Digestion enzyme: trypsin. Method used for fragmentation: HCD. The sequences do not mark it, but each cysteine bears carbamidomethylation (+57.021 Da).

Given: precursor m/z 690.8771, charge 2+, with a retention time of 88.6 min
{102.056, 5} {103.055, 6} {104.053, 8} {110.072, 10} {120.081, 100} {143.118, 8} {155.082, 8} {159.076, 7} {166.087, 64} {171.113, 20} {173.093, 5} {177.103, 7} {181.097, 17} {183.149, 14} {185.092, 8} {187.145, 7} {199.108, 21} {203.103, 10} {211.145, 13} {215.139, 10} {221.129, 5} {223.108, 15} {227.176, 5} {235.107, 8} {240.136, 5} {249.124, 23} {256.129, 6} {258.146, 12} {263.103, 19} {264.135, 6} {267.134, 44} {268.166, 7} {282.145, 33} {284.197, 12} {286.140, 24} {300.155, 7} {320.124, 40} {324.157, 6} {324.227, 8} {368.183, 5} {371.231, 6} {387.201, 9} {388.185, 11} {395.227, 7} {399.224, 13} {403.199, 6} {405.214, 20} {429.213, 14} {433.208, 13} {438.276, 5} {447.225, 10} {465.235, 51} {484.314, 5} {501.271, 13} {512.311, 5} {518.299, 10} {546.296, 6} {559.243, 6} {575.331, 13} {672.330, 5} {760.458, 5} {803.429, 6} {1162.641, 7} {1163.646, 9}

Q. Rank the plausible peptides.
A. FDGLLLSGLPTTF - 99%

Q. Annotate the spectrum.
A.
| m/z | ion |
|---|---|
| 166.087 | y1+ |
| 267.134 | y2+ |
| 368.183 | y3+ |
| 465.235 | y4+ |
| 263.103 | b2+ |
| 320.124 | b3+ |
| 433.208 | b4+ |
| 546.296 | b5+ |
| 803.429 | b8+ |
| 249.124 | y2-H2O+ |
| 447.225 | y4-H2O+ |
| 235.107 | a2+ |
| 405.214 | a4+ |
| 518.299 | a5+ |
| 143.118 | internal GL-CO |
| 171.113 | internal GL |
| 181.097 | internal PT-H2O |
| 183.149 | internal LP-CO |
| 185.092 | internal TT-H2O |
| 199.108 | internal PT |
| 203.103 | internal TT |
| 211.145 | internal LP |
| 227.176 | internal LL |
| 240.136 | internal LSG-H2O |
| 258.146 | internal LSG |
| 268.166 | internal GLP |
| 282.145 | internal PTT-H2O |
| 284.197 | internal GLL |
| 286.140 | internal DGL |
| 300.155 | internal PTT |
| 371.231 | internal LLSG |
| 399.224 | internal DGLL |
| 120.081 | Imm-F |